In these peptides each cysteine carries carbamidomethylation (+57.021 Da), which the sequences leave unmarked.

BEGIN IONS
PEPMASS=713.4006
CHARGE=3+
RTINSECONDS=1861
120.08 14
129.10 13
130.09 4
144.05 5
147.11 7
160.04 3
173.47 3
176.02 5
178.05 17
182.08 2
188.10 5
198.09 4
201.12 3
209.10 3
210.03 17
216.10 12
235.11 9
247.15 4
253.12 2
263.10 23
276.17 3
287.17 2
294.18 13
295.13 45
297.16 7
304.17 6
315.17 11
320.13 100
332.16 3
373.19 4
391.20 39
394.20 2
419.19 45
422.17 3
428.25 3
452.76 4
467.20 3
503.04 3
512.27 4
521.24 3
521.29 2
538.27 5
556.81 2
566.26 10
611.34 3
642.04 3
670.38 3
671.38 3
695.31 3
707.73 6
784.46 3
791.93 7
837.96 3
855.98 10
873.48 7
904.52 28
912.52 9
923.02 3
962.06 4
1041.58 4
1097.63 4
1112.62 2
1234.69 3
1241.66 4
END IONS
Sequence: NTVIKDLIEAHPETLAVFK 99%
Modified residues: none
Formula: C98H160N24O29
Calculated mass: 2137.1783 Da
Precursor mass error: +0.8 ppm
Explained intensity: 36%
Bonds covered: 14 of 18
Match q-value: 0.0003
Organism: Kuenenia stuttgartiensis
Neutral mass: 2137.180 Da
Peaks accounted for:
147.11	y1
294.18	y2
904.52	y8
452.76	y8^2+
1041.58	y9
521.29	y9^2+
1112.62	y10
556.81	y10^2+
1241.66	y11
791.93	y14^2+
855.98	y15^2+
912.52	y16^2+
962.06	y17^2+
216.10	b2
315.17	b3
428.25	b4
671.38	b6
784.46	b7
1097.63	b10
1234.69	b11
837.96	b15^2+
873.48	b16^2+
923.02	b17^2+
129.10	y1-18
130.09	y1-17
276.17	y2-18
198.09	b2-18
297.16	b3-18
188.10	a2
287.17	a3
707.73	precursor-17^3+
512.27	internal PETLA
611.34	internal PETLAV
120.08	imm(F)

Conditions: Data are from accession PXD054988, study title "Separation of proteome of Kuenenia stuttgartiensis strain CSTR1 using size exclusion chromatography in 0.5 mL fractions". The sample material stems from Candidatus Kuenenia stuttgartensis. Sample details: run type: fraction series; strain: CSTR1; material: cell extract; extract: size exclusion fraction F3 (0.5 mL); fraction: F3. The sample was digested using trypsin. Note that the data were acquired on Orbitrap Fusion with HCD fragmentation.